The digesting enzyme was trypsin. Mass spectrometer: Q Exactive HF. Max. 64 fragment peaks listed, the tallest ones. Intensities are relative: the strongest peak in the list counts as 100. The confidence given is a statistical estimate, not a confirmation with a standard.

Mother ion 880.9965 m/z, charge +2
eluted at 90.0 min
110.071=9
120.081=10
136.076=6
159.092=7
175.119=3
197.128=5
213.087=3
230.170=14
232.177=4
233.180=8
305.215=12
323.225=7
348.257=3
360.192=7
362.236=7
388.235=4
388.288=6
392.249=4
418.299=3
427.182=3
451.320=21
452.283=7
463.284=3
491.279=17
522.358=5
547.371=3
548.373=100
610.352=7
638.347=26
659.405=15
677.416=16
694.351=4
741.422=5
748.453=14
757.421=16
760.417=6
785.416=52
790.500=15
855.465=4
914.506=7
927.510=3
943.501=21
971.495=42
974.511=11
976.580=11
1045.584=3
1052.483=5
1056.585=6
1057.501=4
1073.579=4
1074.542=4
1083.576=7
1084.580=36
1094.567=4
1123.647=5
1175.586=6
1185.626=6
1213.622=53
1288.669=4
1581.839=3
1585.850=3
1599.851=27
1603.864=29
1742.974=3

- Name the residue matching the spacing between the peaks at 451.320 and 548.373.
  The interval measures 97.053 and matches proline (P), residue mass 97.053.

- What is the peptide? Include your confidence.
  [TMTpro]-GEFFWLEPK[TMTpro] - firm

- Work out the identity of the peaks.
  451.320 [y1 +K[TMTpro]], 548.373 [y2 +P], 677.416 [y3 +E], 790.500 [y4 +L], 976.580 [y5 +W], 1123.647 [y6 +F], 362.236 [b1 +[TMTpro]-G], 491.279 [b2 +E], 638.347 [b3 +F], 785.416 [b4 +F], 971.495 [b5 +W], 1084.580 [b6 +L], 1213.622 [b7 +E], 659.405 [y3-H2O], 463.284 [a2], 610.352 [a3], 757.421 [a4], 943.501 [a5], 1056.585 [a6], 1185.626 [a7], 120.081 [Imm-F], 159.092 [Imm-W], 305.215 [tag ion]

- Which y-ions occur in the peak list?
  y1, y2, y3, y4, y5 and y6.

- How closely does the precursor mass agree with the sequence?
  We calculate m/z 880.9970, so the error is -0.6 ppm.